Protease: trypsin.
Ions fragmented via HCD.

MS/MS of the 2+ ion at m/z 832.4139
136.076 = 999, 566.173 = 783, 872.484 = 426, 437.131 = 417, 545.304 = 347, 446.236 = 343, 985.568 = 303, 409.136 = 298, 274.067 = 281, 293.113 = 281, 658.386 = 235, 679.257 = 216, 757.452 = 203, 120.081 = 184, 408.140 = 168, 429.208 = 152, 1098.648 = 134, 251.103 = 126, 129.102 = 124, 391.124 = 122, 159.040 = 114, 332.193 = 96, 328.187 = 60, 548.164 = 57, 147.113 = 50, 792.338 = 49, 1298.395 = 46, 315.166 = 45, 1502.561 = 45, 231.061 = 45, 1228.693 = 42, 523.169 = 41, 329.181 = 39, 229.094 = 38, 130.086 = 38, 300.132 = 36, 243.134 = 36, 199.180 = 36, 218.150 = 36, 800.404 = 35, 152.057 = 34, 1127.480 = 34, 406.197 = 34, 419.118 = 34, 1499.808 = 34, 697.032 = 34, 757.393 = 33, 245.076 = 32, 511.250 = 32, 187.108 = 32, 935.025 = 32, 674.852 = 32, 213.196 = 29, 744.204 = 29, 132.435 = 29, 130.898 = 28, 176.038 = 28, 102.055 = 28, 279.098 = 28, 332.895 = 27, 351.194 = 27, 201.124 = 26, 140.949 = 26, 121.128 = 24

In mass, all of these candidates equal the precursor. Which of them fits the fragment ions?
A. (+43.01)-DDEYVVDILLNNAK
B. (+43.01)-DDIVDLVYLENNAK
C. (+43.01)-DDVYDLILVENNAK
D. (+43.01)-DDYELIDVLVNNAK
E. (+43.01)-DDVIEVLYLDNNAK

(+43.01)-DDYELIDVLVNNAK, labeled D. Count the b and y ions that match: 8 for A, 6 for B, 6 for C, 16 for D and 6 for E.

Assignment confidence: very high
Labelled peaks: imm Y = 136.076, b4 = 566.173, y8 = 872.484, b3 = 437.131, y5 = 545.304, y4 = 446.236, y9 = 985.568, a3 = 409.136, b2 = 274.067, YE internal = 293.113, y6 = 658.386, b5 = 679.257, y7 = 757.452, DYE internal = 408.140, y4-NH3 = 429.208, y10 = 1098.648, DY-CO internal = 251.103, y1-H2O = 129.102, b1 = 159.040, y3 = 332.193, IDV internal = 328.187, b4-H2O = 548.164, y1 = 147.113, b6 = 792.338, y3-NH3 = 315.166, NN internal = 229.094, y1-NH3 = 130.086, NNA internal = 300.132, EL internal = 243.134, y2 = 218.150, YEL internal = 406.197, b3-H2O = 419.118, imm E = 102.055, DY internal = 279.098, y2-NH3 = 201.124